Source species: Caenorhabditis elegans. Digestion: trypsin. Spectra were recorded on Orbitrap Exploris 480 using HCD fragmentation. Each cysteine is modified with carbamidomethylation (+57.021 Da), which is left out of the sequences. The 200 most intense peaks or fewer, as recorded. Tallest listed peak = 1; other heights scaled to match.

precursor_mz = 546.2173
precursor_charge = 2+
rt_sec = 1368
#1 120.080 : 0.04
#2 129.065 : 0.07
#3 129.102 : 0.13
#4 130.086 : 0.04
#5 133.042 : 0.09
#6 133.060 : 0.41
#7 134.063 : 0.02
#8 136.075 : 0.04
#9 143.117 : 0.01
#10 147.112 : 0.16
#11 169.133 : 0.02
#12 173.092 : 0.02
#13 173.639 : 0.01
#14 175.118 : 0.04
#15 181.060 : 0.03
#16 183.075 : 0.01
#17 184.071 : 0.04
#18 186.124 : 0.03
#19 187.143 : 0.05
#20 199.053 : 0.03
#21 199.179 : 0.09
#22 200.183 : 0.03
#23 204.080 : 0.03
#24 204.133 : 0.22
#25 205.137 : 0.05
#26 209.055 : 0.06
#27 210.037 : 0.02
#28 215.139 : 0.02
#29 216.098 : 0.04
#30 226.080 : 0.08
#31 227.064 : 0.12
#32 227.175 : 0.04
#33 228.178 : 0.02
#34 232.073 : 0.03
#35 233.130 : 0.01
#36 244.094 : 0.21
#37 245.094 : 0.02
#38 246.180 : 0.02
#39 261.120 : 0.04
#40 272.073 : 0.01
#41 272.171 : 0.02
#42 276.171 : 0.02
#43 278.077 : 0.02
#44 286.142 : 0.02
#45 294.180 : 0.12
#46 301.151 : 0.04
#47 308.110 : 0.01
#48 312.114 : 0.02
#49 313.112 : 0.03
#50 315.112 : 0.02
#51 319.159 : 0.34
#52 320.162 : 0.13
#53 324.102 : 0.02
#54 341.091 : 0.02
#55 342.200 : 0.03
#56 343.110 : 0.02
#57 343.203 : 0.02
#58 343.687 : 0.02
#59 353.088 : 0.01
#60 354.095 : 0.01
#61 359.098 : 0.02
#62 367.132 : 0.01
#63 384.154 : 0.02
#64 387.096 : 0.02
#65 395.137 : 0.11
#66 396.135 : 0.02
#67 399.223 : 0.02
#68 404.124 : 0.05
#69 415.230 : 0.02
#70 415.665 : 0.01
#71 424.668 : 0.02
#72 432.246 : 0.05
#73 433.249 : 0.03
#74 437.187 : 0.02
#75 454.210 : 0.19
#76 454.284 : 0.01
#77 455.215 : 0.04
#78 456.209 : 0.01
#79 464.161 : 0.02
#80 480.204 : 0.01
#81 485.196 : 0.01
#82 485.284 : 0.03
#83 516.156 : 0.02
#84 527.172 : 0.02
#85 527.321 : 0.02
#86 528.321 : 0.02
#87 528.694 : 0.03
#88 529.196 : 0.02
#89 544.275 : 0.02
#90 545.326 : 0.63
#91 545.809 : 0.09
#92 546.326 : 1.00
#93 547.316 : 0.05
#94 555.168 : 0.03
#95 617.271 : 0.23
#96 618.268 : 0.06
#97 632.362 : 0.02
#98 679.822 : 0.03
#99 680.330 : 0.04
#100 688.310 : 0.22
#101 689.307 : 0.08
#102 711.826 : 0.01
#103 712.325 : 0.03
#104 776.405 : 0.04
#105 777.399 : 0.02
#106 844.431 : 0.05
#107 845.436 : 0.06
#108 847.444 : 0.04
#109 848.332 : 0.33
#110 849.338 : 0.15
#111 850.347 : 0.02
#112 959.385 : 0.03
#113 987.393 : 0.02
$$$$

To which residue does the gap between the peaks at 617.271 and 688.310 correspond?
For a gap of 71.039, the match is alanine (A), with residue mass 71.037.

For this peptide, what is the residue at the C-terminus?
Lysine [K].

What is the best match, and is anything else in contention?
DQCAYCFK
P(correct): 99%
Close rivals: -

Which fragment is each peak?
848.33 y(6), 617.27 y(4), 688.31 y(5), 244.09 b(2), 454.21 y(3), 147.11 y(1), 849.34 y(6) isotope, 129.10 y(1)-H2O, 294.18 y(2), 227.06 b(2)-NH3, 395.14 internal CAY, 133.04 Imm-C(cam), 226.08 b(2)-H2O, 689.31 y(5) isotope, 404.12 b(3), 130.09 y(1)-NH3, 136.08 Imm-Y, 455.22 y(3) isotope, 216.10 a(2), 120.08 Imm-F, 555.17 internal CAYC, 276.17 y(2)-H2O, 850.35 y(6) 2nd isotope, 437.19 y(3)-NH3, 424.67 y(6)^2, 387.10 b(3)-NH3

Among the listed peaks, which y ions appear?
y1, y2, y3, y4, y5 and y6.

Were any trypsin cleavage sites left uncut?
Count: 0.

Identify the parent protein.
Ubiquitin carboxyl-terminal hydrolase (usp-5, A0A8D9I6U5), residues 28 to 35.

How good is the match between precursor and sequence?
That is an error of -1.1 ppm, since the calculated m/z is 546.2179.